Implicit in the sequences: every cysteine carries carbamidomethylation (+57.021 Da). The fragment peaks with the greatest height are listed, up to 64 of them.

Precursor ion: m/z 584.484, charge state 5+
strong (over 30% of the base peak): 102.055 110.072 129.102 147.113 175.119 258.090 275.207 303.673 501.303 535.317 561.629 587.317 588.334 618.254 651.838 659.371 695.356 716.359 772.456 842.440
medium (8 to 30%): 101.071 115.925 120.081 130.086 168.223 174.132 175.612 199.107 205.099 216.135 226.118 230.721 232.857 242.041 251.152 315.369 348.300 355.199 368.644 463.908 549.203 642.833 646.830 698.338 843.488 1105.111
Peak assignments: nothing assigned
Best candidate: none found

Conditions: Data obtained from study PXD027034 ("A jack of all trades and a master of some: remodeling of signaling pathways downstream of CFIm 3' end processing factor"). Organism of origin: Homo sapiens. Sample conditions: material: cultured cells (cell line). The instrument used was Q Exactive HF.